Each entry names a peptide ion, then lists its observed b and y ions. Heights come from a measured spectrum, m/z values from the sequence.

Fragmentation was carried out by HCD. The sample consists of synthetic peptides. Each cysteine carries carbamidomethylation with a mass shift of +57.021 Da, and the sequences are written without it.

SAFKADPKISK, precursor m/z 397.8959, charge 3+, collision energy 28
147.113; 4.0 [y_1]
159.076; 3.0 [b_2]
234.145; 10.0 [y_2]
286.692; 100.0 [y_5(2+)]
306.145; 3.0 [b_3]
347.229; 16.0 [y_3]
434.240; 2.0 [b_4]
443.771; 2.0 [y_8(2+)]
475.324; 15.0 [y_4]
505.277; 4.0 [b_5]
517.306; 3.0 [y_9(2+)]
572.377; 3.0 [y_5]
620.304; 30.0 [b_6]
758.441; 2.0 [y_7]

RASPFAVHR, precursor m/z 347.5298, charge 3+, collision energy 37
156.593; 4.0 [y_2(2+)]
158.092; 6.0 [b_3(2+)]
175.119; 40.0 [y_1]
206.127; 2.0 [y_3(2+)]
228.146; 7.0 [b_2]
312.178; 21.0 [y_2]
315.178; 100.0 [b_3]
411.246; 16.0 [y_3]
482.283; 26.0 [y_4]
559.299; 13.0 [b_5]
629.352; 6.0 [y_5]
630.336; 6.0 [b_6]

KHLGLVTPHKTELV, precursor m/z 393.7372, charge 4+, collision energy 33
118.086; 100.0 [y_1]
127.087; 1.5 [b_3(3+)]
133.584; 2.9 [b_2(2+)]
190.126; 1.5 [b_3(2+)]
218.637; 2.9 [b_4(2+)]
231.170; 14.7 [y_2]
266.161; 48.5 [b_2]
275.179; 5.9 [b_5(2+)]
295.181; 1.5 [y_5(2+)]
324.713; 4.4 [b_6(2+)]
360.213; 2.9 [y_3]
363.711; 25.0 [y_6(2+)]
371.229; 7.4 [b_10(3+)]
375.237; 11.8 [b_7(2+)]
379.245; 11.8 [b_3]
412.237; 42.7 [y_7(2+)]
436.267; 16.2 [b_4]
461.261; 1.5 [y_4]
462.761; 10.3 [y_8(2+)]
492.293; 5.9 [b_9(2+)]
512.295; 5.9 [y_9(2+)]
549.351; 26.5 [b_5]
556.340; 2.9 [b_10(2+)]
589.356; 13.2 [y_5]
606.864; 1.5 [b_11(2+)]
648.419; 10.3 [b_6]
671.385; 2.9 [b_12(2+)]
726.414; 10.3 [y_6]
749.467; 4.4 [b_7]
823.467; 16.2 [y_7]
846.520; 2.9 [b_8]
924.515; 2.9 [y_8]

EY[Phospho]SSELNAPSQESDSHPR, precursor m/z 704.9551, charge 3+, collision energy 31
175.119; 5.0 [y_1]
272.172; 25.0 [y_2]
373.080; 6.0 [b_2]
409.231; 5.0 [y_3]
414.186; 1.0 [y_7(2+)]
460.112; 5.0 [b_3]
478.215; 2.0 [y_8(2+)]
496.263; 16.0 [y_4]
521.731; 8.0 [y_9(2+)]
570.257; 100.0 [y_10(2+)]
605.776; 28.0 [y_11(2+)]
611.290; 7.0 [y_5]
662.797; 9.0 [y_12(2+)]
676.186; 13.0 [b_5]
698.322; 25.0 [y_6]
719.339; 12.0 [y_13(2+)]
783.861; 4.0 [y_14(2+)]
789.270; 7.0 [b_6]
827.364; 27.0 [y_7]
870.893; 6.0 [y_16(2+)]
903.313; 7.0 [b_7]
955.423; 13.0 [y_8]
974.350; 10.0 [b_8]
1042.455; 23.0 [y_9]
1139.508; 59.0 [y_10]
1210.545; 4.0 [y_11]

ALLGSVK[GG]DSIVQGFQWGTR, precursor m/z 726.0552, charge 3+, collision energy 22
175.119; 5.0 [y_1]
185.128; 56.0 [b_2]
276.167; 4.0 [y_2]
298.213; 23.0 [b_3]
333.188; 18.0 [y_3]
355.234; 7.0 [b_4]
397.701; 5.0 [y_6(2+)]
442.266; 5.0 [b_5]
490.241; 26.0 [y_8(2+)]
519.267; 27.0 [y_4]
539.775; 25.0 [y_9(2+)]
541.334; 8.0 [b_6]
549.811; 12.0 [b_10(2+)]
596.317; 2.0 [y_10(2+)]
599.346; 13.0 [b_11(2+)]
647.326; 26.0 [y_5]
663.375; 14.0 [b_12(2+)]
691.886; 7.0 [b_13(2+)]
765.420; 4.0 [b_14(2+)]
783.472; 6.0 [b_7]
794.394; 24.0 [y_6]
818.416; 25.0 [y_13(2+)]
829.449; 7.0 [b_15(2+)]
851.416; 100.0 [y_7]
867.950; 14.0 [y_14(2+)]
898.499; 4.0 [b_8]
911.466; 20.0 [y_15(2+)]
922.489; 5.0 [b_16(2+)]
939.977; 86.0 [y_16(2+)]
950.999; 3.0 [b_17(2+)]
979.474; 70.0 [y_8]
985.531; 8.0 [b_9]
996.518; 70.0 [y_17(2+)]
1078.543; 20.0 [y_9]
1098.615; 28.0 [b_10]
1197.684; 14.0 [b_11]
1393.686; 3.0 [y_12]

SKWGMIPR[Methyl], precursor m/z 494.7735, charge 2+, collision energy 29
189.135; 7.0 [y_1]
216.134; 27.0 [b_2]
286.187; 5.0 [y_2]
387.210; 2.0 [y_6(2+)]
399.271; 4.0 [y_3]
402.214; 15.0 [b_3]
451.257; 6.0 [y_7(2+)]
530.312; 4.0 [y_4]
587.333; 47.0 [y_5]
773.413; 100.0 [y_6]

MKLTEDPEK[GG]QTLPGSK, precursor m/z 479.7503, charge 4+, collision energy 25
147.113; 3.0 [y_1]
194.613; 19.0 [y_4(2+)]
234.145; 4.0 [y_2]
291.166; 7.0 [y_3]
359.676; 9.0 [b_6(2+)]
373.227; 2.0 [b_3]
388.219; 100.0 [y_4]
400.219; 2.0 [y_10(3+)]
408.202; 1.0 [b_7(2+)]
438.883; 1.0 [b_10(3+)]
472.566; 4.0 [b_11(3+)]
472.723; 3.0 [b_8(2+)]
474.274; 2.0 [b_4]
486.777; 2.0 [y_8(2+)]
510.261; 1.0 [b_12(3+)]
551.299; 1.0 [y_9(2+)]
593.792; 2.0 [b_9(2+)]
595.651; 3.0 [y_15(3+)]
599.825; 16.0 [y_10(2+)]
602.351; 5.0 [y_6]
603.317; 6.0 [b_5]
657.338; 4.0 [y_11(2+)]
657.822; 6.0 [b_10(2+)]
708.345; 22.0 [b_11(2+)]
718.344; 18.0 [b_6]
730.409; 1.0 [y_7]
764.887; 2.0 [b_12(2+)]
944.439; 2.0 [b_8]

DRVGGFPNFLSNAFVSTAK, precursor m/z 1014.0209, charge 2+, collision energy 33
147.113; 29.2 [y_1]
218.150; 37.5 [y_2]
272.135; 8.3 [b_2]
319.198; 37.5 [y_3]
371.204; 8.3 [b_3]
406.230; 79.2 [y_4]
485.247; 4.2 [b_5]
495.743; 16.7 [b_9(2+)]
505.298; 29.2 [y_5]
552.285; 12.5 [b_10(2+)]
595.801; 8.3 [b_11(2+)]
632.315; 45.8 [b_6]
652.366; 16.7 [y_6]
652.823; 8.3 [b_12(2+)]
688.341; 100.0 [b_13(2+)]
723.404; 8.3 [y_7]
761.875; 8.3 [b_14(2+)]
811.410; 8.3 [b_15(2+)]
837.446; 4.2 [y_8]
843.411; 16.7 [b_8]
924.479; 12.5 [y_9]
956.507; 16.7 [y_18(2+)]
990.479; 25.0 [b_9]
1037.563; 4.2 [y_10]
1103.563; 29.2 [b_10]
1190.595; 12.5 [b_11]
1304.638; 12.5 [b_12]
1375.675; 20.8 [b_13]
1395.727; 8.3 [y_13]
1522.744; 16.7 [b_14]
1621.812; 12.5 [b_15]

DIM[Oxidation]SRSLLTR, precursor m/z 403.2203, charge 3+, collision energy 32
175.119; 39.6 [y_1]
229.118; 9.4 [b_2]
276.167; 15.1 [y_2]
373.238; 7.6 [y_6(2+)]
389.251; 20.8 [y_3]
416.754; 60.4 [y_7(2+)]
490.271; 100.0 [y_8(2+)]
502.335; 7.6 [y_4]
546.813; 1.9 [y_9(2+)]
589.367; 20.8 [y_5]